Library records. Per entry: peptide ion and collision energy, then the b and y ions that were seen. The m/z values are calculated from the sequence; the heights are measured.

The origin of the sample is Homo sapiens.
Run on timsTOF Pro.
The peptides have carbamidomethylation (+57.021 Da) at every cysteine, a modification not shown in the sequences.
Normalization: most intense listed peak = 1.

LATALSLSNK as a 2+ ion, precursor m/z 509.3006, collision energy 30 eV
<peaks>
548.304 -> I=1.000 = y5+
661.388 -> I=0.952 = y6+
732.425 -> I=0.946 = y7+
461.272 -> I=0.785 = y4+
833.473 -> I=0.785 = y8+
348.188 -> I=0.650 = y3+
286.176 -> I=0.425 = b3+
904.510 -> I=0.360 = y9+
</peaks>

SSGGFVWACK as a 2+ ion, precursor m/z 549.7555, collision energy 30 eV
<peaks>
564.260 -> I=1.000 = y4+
924.440 -> I=1.000 = y8+
663.328 -> I=0.959 = y5+
378.181 -> I=0.855 = y3+
307.143 -> I=0.752 = y2+
1011.472 -> I=0.593 = y9+
867.418 -> I=0.587 = y7+
810.397 -> I=0.577 = y6+
436.183 -> I=0.330 = b5+
535.251 -> I=0.232 = b6+
</peaks>

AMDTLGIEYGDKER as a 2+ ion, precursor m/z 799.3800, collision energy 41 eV
<peaks>
1066.516 -> I=1.000 = y9+
896.411 -> I=0.535 = y7+
419.159 -> I=0.485 = b4+
589.265 -> I=0.436 = b6+
532.244 -> I=0.397 = b5+
304.162 -> I=0.354 = y2+
604.305 -> I=0.348 = y5+
432.257 -> I=0.312 = y3+
1395.675 -> I=0.302 = y12+
1009.495 -> I=0.298 = y8+
547.283 -> I=0.289 = y4+
318.112 -> I=0.285 = b3+
1166.503 -> I=0.239 = b11+
767.368 -> I=0.226 = y6+
702.349 -> I=0.207 = b7+
1280.648 -> I=0.193 = y11+
1179.600 -> I=0.171 = y10+
831.392 -> I=0.161 = b8+
</peaks>

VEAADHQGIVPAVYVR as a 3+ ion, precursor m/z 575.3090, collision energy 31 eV
<peaks>
704.409 -> I=1.000 = y6+
973.583 -> I=0.625 = y9+
748.404 -> I=0.586 = y14++
404.683 -> I=0.539 = b8++
352.708 -> I=0.500 = y6++
607.356 -> I=0.461 = y5+
812.926 -> I=0.457 = y15++
536.319 -> I=0.399 = y4+
751.337 -> I=0.375 = b7+
808.358 -> I=0.361 = b8+
437.251 -> I=0.346 = y3+
803.477 -> I=0.322 = y7+
1020.511 -> I=0.303 = b10+
1101.641 -> I=0.279 = y10+
619.854 -> I=0.245 = y11++
921.442 -> I=0.221 = b9+
</peaks>

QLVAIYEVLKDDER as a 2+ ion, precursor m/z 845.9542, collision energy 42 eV
<peaks>
419.188 -> I=1.000 = y3+
412.255 -> I=0.994 = b4+
662.310 -> I=0.974 = y5+
304.162 -> I=0.808 = y2+
534.215 -> I=0.680 = y4+
1387.747 -> I=0.583 = b12+
874.463 -> I=0.570 = y7+
525.340 -> I=0.564 = b5+
1166.569 -> I=0.461 = y9+
775.394 -> I=0.429 = y6+
817.445 -> I=0.359 = b7+
916.514 -> I=0.340 = b8+
1350.690 -> I=0.340 = y11+
1279.653 -> I=0.333 = y10+
341.218 -> I=0.327 = b3+
1003.505 -> I=0.250 = y8+
</peaks>

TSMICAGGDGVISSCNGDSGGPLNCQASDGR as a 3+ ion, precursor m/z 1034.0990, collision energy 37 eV
<peaks>
434.199 -> I=1.000 = y4+
1026.429 -> I=0.984 = y20++
926.371 -> I=0.921 = y18++
969.887 -> I=0.858 = y19++
587.767 -> I=0.788 = y11++
505.237 -> I=0.779 = y5+
1667.682 -> I=0.779 = b17+
907.369 -> I=0.701 = y8+
893.349 -> I=0.693 = b9+
1219.009 -> I=0.685 = y25++
659.794 -> I=0.677 = y13++
1334.543 -> I=0.653 = y27++
1490.629 -> I=0.653 = y15+
433.212 -> I=0.622 = b4+
1433.607 -> I=0.567 = y14+
793.326 -> I=0.559 = y7+
664.279 -> I=0.527 = b6+
633.295 -> I=0.520 = y6+
1117.505 -> I=0.488 = y10+
1249.555 -> I=0.488 = b13+
1049.439 -> I=0.480 = b11+
1162.523 -> I=0.425 = b12+
1318.580 -> I=0.102 = y13+
</peaks>

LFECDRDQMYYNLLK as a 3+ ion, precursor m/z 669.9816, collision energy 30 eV
<peaks>
947.927 -> I=1.000 = y14++
468.698 -> I=0.898 = b7++
874.393 -> I=0.743 = y13++
809.871 -> I=0.653 = y12++
650.387 -> I=0.383 = y5+
1064.447 -> I=0.275 = b8+
487.324 -> I=0.174 = y4+
874.874 -> I=0.150 = b13++
813.451 -> I=0.060 = y6+
</peaks>

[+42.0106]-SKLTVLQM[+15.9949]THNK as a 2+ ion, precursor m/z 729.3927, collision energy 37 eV
<peaks>
1087.556 -> I=1.000 = y9+
571.345 -> I=0.681 = b5+
499.262 -> I=0.650 = y4+
371.229 -> I=0.548 = b3+
887.440 -> I=0.500 = y7+
472.277 -> I=0.464 = b4+
986.509 -> I=0.458 = y8+
</peaks>

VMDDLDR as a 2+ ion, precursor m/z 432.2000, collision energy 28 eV
<peaks>
764.324 -> I=1.000 = y6+
518.257 -> I=0.304 = y4+
633.284 -> I=0.276 = y5+
290.146 -> I=0.245 = y2+
403.230 -> I=0.199 = y3+
</peaks>